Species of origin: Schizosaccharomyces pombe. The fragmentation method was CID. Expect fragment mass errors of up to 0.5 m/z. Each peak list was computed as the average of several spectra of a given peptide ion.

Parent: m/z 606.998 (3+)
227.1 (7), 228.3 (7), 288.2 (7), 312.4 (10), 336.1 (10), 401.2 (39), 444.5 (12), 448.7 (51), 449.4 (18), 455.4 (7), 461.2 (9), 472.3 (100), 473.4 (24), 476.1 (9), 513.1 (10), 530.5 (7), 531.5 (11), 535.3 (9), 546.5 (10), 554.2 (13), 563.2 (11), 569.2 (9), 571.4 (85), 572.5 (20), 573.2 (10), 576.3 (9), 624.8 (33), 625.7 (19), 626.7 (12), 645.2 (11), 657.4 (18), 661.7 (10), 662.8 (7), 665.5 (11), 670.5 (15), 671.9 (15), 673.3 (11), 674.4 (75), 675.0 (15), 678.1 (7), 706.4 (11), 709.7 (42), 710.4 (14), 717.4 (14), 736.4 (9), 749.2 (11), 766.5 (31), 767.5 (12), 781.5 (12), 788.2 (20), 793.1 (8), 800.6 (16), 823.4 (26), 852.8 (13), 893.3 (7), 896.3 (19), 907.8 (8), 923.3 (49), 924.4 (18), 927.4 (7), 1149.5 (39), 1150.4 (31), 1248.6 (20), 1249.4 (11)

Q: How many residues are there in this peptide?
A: It contains 15 residues.

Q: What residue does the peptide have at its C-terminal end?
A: Arginine (R)

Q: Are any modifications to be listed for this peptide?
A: No reportable modification.

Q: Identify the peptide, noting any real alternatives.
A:
* IPEWFSYPEVVAILR (secure)

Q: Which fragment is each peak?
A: 288.2 (y2+) | 401.2 (y3+) | 472.3 (y4+) | 571.4 (y5+) | 670.5 (y6+) | 448.7 (y8++) | 530.5 (y9++) | 673.3 (b5+) | 923.3 (b7+) | 1149.5 (b9+) | 1248.6 (b10+) | 624.8 (b10++) | 674.4 (b11++) | 709.7 (b12++) | 766.5 (b13++) | 823.4 (b14++) | 455.4 (y4-NH3+) | 781.5 (y7-H2O+) | 665.5 (b11-H2O++) | 473.4 (y4+ iso1) | 572.5 (y5+ iso1) | 924.4 (b7+ iso1) | 1150.4 (b9+ iso1) | 1249.4 (b10+ iso1)

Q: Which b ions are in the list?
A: b5, b7, b9, b10, b11, b12, b13 and b14.

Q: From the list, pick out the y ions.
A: y2, y3, y4, y5, y6, y8 and y9.